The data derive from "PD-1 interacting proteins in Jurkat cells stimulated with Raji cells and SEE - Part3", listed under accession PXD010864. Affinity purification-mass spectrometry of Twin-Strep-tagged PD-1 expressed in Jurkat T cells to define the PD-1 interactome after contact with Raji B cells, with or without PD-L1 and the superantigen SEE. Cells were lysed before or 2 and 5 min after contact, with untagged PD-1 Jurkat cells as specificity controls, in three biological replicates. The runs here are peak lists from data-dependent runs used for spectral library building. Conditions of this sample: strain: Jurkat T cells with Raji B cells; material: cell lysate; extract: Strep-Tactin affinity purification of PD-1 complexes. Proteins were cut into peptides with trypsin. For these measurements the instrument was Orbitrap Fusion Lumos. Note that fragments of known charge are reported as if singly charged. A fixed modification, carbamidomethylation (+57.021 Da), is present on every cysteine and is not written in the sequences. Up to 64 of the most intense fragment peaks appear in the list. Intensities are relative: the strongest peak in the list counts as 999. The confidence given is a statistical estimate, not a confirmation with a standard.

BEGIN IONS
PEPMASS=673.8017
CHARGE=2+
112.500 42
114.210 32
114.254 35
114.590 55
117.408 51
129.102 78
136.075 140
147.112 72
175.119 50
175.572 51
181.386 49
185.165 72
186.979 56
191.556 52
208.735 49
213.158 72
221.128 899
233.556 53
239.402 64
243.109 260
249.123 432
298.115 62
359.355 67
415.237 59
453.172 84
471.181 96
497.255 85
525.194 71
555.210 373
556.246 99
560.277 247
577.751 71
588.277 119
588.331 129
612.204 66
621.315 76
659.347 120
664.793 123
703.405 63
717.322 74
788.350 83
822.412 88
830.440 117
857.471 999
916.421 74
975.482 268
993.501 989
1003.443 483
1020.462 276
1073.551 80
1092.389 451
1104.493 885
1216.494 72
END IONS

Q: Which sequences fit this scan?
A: NQTSQAESYYR
Posterior probability: 0.99
Alternative assignments: nothing close

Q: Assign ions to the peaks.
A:
1104.493,y_9+
1003.443,y_8+
243.109,b_2+
136.075,immonium Y
664.793,p-H2O++
588.277,y_4+
788.350,y_6+
717.322,y_5+
916.421,y_7+
175.119,y_1+

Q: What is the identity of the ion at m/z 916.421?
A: The annotation at m/z 916.421 is y_7+, which stands for the last 7 residues (QAESYYR), charge 1+.

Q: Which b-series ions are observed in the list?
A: b2.

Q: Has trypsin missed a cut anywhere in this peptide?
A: None were missed.